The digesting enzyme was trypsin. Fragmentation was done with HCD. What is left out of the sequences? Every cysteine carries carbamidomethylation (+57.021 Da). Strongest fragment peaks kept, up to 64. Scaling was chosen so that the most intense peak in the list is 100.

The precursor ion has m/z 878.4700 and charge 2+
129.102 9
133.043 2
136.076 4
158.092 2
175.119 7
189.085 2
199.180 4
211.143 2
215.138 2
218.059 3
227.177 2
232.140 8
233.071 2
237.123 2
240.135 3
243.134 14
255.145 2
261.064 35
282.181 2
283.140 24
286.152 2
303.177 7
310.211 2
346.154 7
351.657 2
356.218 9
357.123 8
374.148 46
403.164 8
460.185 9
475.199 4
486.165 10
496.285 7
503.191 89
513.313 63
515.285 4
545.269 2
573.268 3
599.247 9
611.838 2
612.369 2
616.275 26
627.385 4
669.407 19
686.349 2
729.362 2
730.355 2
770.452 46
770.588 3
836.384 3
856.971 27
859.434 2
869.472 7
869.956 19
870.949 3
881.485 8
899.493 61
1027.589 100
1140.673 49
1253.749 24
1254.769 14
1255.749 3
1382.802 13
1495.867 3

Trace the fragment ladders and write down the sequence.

With a charge of 2+, the precursor at m/z 878.4700 amounts to 1754.925 Da as a neutral molecule.

The y series goes from the C-terminus, and its starting value is water plus a proton (19.018):
y1 175.119: +156.101 = R
y2 232.140: +57.021 = G
y3 303.177: +71.037 = A
y5 513.313: +210.136 = possibly L/I + P
y ion 669.407: +156.094 = possibly R, or G + V
y ion 770.452: +101.045 = T
y ion 899.493: +129.041 = E
y ion 1027.589: +128.096 = K
y ion 1140.673: +113.084 = L/I
y ion 1253.749: +113.076 = L/I
y ion 1382.802: +129.053 = E
y ion 1495.867: +113.065 = L/I
From the final y ion to the whole peptide (MH+): 260.07 = possibly E + M

b-ion series, N-terminus onward, starting at 1.007 (a proton):
b ion 261.064: +260.057 = a gap that this step does not resolve
b ion 374.148: +113.084 = L/I
b ion 503.191: +129.043 = E
b ion 616.275: +113.084 = L/I
b ion 729.362: +113.087 = L/I

Together the steps give <gap 260.057>LELLKET<gap 156.094><gap 210.136>AGR, with each open stretch written as its mass. Leu and Ile weigh the same, so both are written L.

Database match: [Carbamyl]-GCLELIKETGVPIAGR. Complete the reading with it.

The gap of 260.057 is [Carbamyl]-GC[Carbamidomethyl], calculated 260.058.
The gap of 156.094 is GV, calculated 156.090.
The gap of 210.136 is PI, calculated 210.137.
Peptide mass: 1754.935 Da (calculated).

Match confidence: good
Matched peaks: 175.119 y(1)+; 232.140 y(2)+; 303.177 y(3)+; 513.313 y(5)+; 669.407 y(7)+; 770.452 y(8)+; 899.493 y(9)+; 1027.589 y(10)+; 1140.673 y(11)+; 1253.749 y(12)+; 627.385 y(12)++; 1382.802 y(13)+; 1495.867 y(14)+; 261.064 b(2)+; 374.148 b(3)+; 503.191 b(4)+; 616.275 b(5)+; 729.362 b(6)+; 158.092 y(1)-NH3+; 286.152 y(3)-NH3+; 496.285 y(5)-NH3+; 881.485 y(9)-H2O+; 233.071 a(2)+; 346.154 a(3)+; 475.199 a(4)+; 869.472 precursor-H2O++; 869.956 precursor-NH3++; 199.180 LI-CO internal; 211.143 PI internal; 215.138 LE-CO internal; 227.177 LI internal; 243.134 LE internal; 282.181 PIA internal; 310.211 VPI internal; 356.218 LEL internal; 403.164 CLE internal; 133.043 imm C(cam)